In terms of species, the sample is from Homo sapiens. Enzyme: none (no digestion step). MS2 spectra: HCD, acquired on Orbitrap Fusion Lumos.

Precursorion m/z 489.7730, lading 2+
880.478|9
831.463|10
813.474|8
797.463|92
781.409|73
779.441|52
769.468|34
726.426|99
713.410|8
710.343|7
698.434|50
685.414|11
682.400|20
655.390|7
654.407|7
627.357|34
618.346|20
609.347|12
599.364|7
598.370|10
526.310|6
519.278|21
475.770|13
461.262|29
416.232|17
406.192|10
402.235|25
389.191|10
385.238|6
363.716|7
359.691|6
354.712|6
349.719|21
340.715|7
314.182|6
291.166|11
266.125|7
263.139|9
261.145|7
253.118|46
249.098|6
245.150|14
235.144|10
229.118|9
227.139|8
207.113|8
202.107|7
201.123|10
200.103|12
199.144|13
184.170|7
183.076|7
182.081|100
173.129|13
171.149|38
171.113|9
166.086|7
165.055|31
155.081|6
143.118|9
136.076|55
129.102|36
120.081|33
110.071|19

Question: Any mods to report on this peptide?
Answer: No, none to report.

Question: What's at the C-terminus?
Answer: Y (tyrosine).

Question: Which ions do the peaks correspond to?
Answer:
y1: 182.081
b7: 726.426
b8: 797.463
Y immonium: 136.076
y7: 779.441
a7: 698.434
y2: 253.118
a8: 769.468
b6: 627.357
int TV-28: 173.129
b6-18: 609.347
b2: 200.103
int TV: 201.123
int VA-28: 143.118
int VA: 171.113
b2-17: 183.076
a6: 599.364
b7^2+: 363.716
b7-18^2+: 354.712
b6^2+: 314.182
b5: 526.310

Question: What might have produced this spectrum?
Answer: AQGRLTVAY [0.99]